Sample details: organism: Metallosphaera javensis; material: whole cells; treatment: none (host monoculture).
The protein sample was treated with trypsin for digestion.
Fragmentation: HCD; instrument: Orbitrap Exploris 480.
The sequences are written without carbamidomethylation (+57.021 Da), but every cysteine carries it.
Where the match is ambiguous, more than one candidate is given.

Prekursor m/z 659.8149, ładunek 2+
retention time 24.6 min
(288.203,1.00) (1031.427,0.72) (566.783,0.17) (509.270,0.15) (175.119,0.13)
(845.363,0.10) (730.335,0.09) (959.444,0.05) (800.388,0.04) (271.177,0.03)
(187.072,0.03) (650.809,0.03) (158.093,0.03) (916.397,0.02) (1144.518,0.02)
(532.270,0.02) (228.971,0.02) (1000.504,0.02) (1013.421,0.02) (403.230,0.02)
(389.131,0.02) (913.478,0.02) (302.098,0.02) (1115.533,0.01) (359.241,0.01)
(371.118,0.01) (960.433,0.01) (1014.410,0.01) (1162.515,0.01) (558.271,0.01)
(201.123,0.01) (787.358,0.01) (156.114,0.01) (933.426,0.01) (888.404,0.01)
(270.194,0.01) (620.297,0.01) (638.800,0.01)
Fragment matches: y1+ +R = 175.12, y2+ +L = 288.20, y3+ +D = 403.23, y4+ +E = 532.27, y8++ = 509.27, y9++ +D = 566.78, b2+ +AD = 187.07, b3+ +D = 302.10, b4+ +S = 389.13, b7+ +LRE = 787.36, b8+ +E = 916.40, b9+ +D = 1031.43, b10+ +L = 1144.52, y1-NH3+ = 158.09, y2-H2O+ = 270.19, y2-NH3+ = 271.18, y6-NH3+ = 800.39, y7-NH3+ = 913.48, y8-NH3+ = 1000.50, y9-NH3+ = 1115.53, y9-NH3++ = 558.27, b4-H2O+ = 371.12, b9-H2O+ = 1013.42, b9-NH3+ = 1014.41, a8+ = 888.40, parent-H2O++ = 650.81, int SL = 201.12
Proposed peptide: ADDSLREEDLR (firm, 99%)
Elemental formula: C52H87N17O23; Monoisotopic mass: 1317.6161 Da; Error: -0.6 ppm; Matched intensity: 88%; Cleavages seen: 7 of 10; Measured neutral mass: 1317.615 Da; Order taken from the database: A1-D2, L5-E7